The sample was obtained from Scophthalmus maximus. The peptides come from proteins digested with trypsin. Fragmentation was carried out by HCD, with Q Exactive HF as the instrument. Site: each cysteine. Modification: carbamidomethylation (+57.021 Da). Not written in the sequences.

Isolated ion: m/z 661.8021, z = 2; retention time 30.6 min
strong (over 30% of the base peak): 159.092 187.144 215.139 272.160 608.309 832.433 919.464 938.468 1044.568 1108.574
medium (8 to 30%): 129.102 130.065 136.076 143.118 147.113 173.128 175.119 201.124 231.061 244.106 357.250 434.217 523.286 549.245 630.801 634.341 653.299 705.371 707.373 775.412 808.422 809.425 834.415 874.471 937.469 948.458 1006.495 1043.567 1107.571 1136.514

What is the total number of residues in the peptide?
11 residues long.

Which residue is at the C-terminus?
Arginine, i.e. R.

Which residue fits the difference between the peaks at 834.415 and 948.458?
Peak-to-peak difference 114.043; matches asparagine (N), residue mass 114.043.

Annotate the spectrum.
{"imm. W": 159.092, "y1": 175.119, "b2": 244.106, "y3": 434.217, "y5": 634.341, "y6": 705.371, "y7": 834.415, "y8": 948.458, "y10": 1136.514}

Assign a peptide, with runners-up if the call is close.
WGMNEATVVCR
Posterior probability: 99%

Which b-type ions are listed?
b2.

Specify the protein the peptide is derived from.
Soluble scavenger receptor cysteine-rich domain-containing protein SSC5D (SMAX5B_008157, A0A2U9CTD0), residues 793 to 803; it is shared, with other genes numbering 2.

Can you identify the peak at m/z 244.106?
The ion b2 accounts for m/z 244.106: the first 2 residues (WG), charge 1+.

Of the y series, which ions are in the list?
y1, y3, y5, y6, y7, y8 and y10.